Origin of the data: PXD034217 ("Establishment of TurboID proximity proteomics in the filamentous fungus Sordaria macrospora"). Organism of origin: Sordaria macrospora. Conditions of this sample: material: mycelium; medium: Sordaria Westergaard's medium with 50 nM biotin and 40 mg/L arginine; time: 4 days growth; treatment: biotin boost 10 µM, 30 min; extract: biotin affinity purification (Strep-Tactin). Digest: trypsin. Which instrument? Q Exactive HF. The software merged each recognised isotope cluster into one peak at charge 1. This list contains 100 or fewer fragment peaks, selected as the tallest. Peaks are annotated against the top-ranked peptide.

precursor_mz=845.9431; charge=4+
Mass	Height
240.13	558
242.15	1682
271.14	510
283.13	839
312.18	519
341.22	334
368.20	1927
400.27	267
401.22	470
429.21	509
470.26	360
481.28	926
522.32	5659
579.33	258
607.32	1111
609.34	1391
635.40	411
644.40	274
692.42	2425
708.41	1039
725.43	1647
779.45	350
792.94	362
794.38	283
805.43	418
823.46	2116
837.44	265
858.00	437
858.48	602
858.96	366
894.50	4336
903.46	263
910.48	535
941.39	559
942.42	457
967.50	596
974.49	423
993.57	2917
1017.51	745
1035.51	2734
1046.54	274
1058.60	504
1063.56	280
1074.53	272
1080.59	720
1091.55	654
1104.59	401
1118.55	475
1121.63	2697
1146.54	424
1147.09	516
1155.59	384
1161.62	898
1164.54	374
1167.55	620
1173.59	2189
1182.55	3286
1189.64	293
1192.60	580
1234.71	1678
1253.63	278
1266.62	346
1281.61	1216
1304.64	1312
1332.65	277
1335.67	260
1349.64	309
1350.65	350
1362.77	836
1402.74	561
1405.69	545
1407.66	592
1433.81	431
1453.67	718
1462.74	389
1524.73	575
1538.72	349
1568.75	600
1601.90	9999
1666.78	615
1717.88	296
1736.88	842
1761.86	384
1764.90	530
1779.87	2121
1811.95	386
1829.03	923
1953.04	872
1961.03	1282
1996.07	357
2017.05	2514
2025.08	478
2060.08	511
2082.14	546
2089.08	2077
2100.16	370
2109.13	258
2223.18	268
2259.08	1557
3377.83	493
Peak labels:
1601.90: y15
522.32: y4
894.50: y8
1182.55: b10
993.57: y9
1035.51: b9
1121.63: y10
692.42: y6
1779.87: b16
823.46: y7
368.20: PAAQ internal
242.15: b2
1234.71: y11
609.34: PAAQLQ internal
1281.61: b11
607.32: b5
1829.03: y17
1362.77: y12
1017.51: b9-H2O
1453.67: b13
1666.78: b15
240.13: PAA internal
2082.14: y20-H2O
312.18: y2
271.14: GVN internal
1118.55: b10-CH4SO
858.00: y16²⁺
1433.81: y13
805.43: b7
635.40: y5
1104.59: y10-NH3
1761.86: b16-H2O
1164.54: b10-H2O
792.94: y15-NH3²⁺
470.26: b4
341.22: b3
1253.63: a11
1332.65: b12-CH4SO
579.33: a5
Best hit: LQVEHPTTEM[Oxidation]VS[Formyl]GVNLPAAQLQVAMGIPLHR (0.80)
Observed mass: 3379.743 Da